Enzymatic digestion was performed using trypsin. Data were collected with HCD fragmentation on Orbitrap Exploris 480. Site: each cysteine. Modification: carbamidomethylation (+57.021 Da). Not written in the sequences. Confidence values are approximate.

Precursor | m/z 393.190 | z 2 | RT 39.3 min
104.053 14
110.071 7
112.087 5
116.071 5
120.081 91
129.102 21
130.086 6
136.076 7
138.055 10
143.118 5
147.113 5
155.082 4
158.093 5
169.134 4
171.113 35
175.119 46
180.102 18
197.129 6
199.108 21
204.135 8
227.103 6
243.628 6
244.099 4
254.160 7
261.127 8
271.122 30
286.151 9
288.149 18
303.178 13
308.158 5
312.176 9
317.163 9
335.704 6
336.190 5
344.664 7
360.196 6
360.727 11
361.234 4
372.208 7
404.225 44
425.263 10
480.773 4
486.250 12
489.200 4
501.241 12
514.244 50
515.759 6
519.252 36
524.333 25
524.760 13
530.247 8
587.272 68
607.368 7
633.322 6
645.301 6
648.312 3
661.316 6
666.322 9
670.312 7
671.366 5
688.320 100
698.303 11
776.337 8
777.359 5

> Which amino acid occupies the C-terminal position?
Residue: arginine (R).

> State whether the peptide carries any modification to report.
No, there is none to report.

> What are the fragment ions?
- Imm-M, 104.053
- Imm-H, 110.071
- Imm-R-NH3, 112.087
- y1-NH3, 158.093
- a2, 171.113
- y1, 175.119
- b2, 199.108
- y2, 312.176
- y6++, 344.664
- y4, 530.247
- y5, 587.272
- y6-H2O, 670.312
- y6, 688.320

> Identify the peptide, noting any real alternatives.
#1 PTGSMHR	fairly high, 95%